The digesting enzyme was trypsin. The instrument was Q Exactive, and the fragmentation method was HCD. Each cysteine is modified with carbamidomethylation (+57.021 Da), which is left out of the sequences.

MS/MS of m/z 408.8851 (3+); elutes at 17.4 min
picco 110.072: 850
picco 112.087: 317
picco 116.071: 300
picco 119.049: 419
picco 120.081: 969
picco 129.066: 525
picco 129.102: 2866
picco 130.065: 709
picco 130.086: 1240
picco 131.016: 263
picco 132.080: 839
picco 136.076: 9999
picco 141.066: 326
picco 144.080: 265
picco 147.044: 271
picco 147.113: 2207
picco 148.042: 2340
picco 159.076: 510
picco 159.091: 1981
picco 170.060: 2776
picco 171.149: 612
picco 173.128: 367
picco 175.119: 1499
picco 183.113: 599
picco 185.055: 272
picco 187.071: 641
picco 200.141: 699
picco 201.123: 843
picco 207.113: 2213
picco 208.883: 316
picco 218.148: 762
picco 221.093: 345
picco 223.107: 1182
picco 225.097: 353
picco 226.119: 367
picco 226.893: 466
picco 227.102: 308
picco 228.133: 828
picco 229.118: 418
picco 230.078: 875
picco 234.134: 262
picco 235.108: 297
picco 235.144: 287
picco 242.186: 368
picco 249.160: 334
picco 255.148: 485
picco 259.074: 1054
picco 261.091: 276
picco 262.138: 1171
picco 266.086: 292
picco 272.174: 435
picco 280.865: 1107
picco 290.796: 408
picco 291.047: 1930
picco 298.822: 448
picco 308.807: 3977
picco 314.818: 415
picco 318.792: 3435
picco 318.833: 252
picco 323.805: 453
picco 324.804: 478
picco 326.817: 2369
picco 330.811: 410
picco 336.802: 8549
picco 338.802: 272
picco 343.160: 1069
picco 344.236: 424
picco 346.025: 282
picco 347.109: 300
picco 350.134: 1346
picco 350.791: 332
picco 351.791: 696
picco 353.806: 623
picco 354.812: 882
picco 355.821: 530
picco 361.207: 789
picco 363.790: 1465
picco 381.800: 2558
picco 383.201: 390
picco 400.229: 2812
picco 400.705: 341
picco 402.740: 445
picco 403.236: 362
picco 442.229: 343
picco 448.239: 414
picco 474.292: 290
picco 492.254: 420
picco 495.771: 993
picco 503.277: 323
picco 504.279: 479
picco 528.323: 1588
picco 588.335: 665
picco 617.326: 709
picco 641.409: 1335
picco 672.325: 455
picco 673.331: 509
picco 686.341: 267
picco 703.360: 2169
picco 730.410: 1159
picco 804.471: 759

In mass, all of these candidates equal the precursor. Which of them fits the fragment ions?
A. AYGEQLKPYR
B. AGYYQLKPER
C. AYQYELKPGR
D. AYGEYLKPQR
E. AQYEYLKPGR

Pick D, AYGEYLKPQR. The b and y ions that match come to 5 for A, 2 for B, 3 for C, 8 for D and 1 for E.

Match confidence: 99%
Fragment annotation: 112.087 [Imm-R-NH3] | 136.076 [Imm-Y] | 175.119 [y1] | 207.113 [a2] | 235.108 [b2] | 350.134 [YGE internal] | 383.201 [y3-NH3] | 400.229 [y3] | 402.740 [y6²⁺] | 495.771 [y8²⁺] | 528.323 [y4] | 641.409 [y5] | 804.471 [y6]